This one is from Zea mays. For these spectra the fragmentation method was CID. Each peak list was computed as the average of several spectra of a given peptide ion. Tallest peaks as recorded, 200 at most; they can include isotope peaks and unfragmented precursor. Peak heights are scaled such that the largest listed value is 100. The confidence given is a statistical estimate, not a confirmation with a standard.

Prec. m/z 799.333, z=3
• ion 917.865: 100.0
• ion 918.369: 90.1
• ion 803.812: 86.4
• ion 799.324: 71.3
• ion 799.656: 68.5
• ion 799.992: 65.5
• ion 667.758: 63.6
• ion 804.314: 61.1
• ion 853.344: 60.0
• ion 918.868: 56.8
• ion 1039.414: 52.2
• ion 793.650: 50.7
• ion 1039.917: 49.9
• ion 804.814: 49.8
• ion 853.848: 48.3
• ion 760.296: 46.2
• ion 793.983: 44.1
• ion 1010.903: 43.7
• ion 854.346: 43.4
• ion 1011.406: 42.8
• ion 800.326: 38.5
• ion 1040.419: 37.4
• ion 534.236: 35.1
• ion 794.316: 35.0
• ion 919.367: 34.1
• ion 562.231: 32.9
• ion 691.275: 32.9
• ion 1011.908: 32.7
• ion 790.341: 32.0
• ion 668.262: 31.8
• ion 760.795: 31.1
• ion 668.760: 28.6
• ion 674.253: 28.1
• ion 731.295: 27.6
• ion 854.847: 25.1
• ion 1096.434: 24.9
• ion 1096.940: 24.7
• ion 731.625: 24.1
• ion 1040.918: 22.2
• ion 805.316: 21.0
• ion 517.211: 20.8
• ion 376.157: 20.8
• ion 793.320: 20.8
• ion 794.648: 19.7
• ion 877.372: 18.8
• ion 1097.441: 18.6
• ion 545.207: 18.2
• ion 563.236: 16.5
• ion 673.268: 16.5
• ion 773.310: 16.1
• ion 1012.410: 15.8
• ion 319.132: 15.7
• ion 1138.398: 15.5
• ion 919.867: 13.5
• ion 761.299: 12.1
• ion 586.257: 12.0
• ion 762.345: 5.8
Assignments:
917.87	y16++
918.37	y16++ M+1
803.81	y14++
799.32	precursor+++
799.66	precursor+++ M+1
799.99	precursor+++ M+2
667.76	y11++
804.31	y14++ M+1
853.34	y15++
918.87	y16++ M+2
1039.41	y18++
793.65	precursor-NH3+++
1039.92	y18++ M+1
804.81	y14++ M+2
853.85	y15++ M+1
760.30	y13++
793.98	precursor-NH3+++ M+1
1010.90	y17++
854.35	y15++ M+2
1011.41	y17++ M+1
800.33	precursor+++ M+3
1040.42	y18++ M+2
534.24	a5
794.32	precursor-NH3+++ M+2
919.37	y16++ M+3
562.23	b5
691.28	b6
1011.91	y17++ M+2
790.34	b7
668.26	y11++ M+1
760.80	y13++ M+1
668.76	y11++ M+2
674.25	b6-NH3
731.30	y6
854.85	y15++ M+3
1096.43	y19++
1096.94	y19++ M+1
1040.92	y18++ M+3
805.32	y14++ M+3
376.16	b4
793.32	precursor-H2O+++
794.65	precursor-NH3+++ M+3
877.37	b8
1097.44	y19++ M+2
545.21	b5-NH3
563.24	b5 M+1
673.27	b6-H2O
773.31	b7-NH3
1012.41	y17++ M+3
319.13	b3
1138.40	y9
761.30	y13++ M+2
762.35	a7
Suggested sequence: GFNGWEVSGQPVC[+57.0215]SC[+57.0215]TDAHC[+57.0215]K
Estimated probability: 0.99
Chemical formula: C99H146N30O34S3; Calculated mass: 2394.9780 Da; Intensity explained: 97%; Bonds covered: 10 of 20; Stretches of unproven order: G1-F2, G9-Q10, P11-V12, C13-C15, T16-K21